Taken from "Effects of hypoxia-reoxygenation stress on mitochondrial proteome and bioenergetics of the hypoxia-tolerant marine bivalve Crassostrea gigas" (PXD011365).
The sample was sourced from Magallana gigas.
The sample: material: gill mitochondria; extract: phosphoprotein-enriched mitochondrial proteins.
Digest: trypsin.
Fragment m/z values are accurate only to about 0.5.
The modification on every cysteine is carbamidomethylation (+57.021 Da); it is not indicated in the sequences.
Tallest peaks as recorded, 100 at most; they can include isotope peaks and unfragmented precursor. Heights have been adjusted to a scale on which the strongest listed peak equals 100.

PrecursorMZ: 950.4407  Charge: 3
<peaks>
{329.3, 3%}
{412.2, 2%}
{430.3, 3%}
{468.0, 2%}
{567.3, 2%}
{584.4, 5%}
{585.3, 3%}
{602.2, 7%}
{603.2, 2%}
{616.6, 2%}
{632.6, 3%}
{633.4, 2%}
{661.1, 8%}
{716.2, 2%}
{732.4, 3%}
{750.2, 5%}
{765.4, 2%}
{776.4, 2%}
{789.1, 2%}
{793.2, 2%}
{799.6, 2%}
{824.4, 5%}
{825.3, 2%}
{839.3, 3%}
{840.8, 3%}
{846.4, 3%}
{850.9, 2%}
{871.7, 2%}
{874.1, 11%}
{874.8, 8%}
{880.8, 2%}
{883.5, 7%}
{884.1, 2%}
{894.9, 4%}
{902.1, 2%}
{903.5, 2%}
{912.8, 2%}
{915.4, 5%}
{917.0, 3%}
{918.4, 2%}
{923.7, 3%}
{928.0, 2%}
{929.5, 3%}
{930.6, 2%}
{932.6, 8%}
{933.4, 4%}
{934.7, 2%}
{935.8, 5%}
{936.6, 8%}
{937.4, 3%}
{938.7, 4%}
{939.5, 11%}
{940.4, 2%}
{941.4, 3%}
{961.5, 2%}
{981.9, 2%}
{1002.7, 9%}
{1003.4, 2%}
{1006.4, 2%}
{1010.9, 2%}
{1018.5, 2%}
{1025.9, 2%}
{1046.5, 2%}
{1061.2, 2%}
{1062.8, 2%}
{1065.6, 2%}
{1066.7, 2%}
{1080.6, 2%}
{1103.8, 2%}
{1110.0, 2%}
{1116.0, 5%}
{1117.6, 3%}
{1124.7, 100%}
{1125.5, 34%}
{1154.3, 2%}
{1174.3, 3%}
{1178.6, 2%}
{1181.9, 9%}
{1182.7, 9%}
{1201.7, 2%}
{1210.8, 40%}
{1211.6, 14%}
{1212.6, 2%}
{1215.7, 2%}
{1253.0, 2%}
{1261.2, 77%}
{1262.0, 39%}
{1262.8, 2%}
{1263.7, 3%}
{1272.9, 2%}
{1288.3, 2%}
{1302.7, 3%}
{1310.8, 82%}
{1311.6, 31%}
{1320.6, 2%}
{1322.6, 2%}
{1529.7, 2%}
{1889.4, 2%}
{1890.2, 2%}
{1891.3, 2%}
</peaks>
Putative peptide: TQVTGDPFDPNTQQGPQVDEEQYKK
Conf.: almost certain, 99%
PTMs: none
Calculated mass: 2848.3151 Da
Bond coverage: 13 of 24
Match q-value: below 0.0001
Precursor neutral mass: 2848.300 Da
Identified fragments: b3+ 329.3 | b4-H2O+ 412.2 | b4+ 430.3 | b6+ 602.2 | b6+ isotope 603.2 | y11++ 661.1 | y13++ 789.1 | y6+ 824.4 | y6+ isotope 825.3 | y14++ 839.3 | b8+ 846.4 | y23+++ 874.1 | y7+ 939.5 | y7+ isotope 940.4 | b9+ 961.5 | y17++ 1002.7 | y19++ 1124.7 | y20++ 1181.9 | y21++ 1210.8 | y22++ 1261.2 | y10+ 1263.7 | y11-H2O+ 1302.7 | y23++ 1310.8 | b14+ 1529.7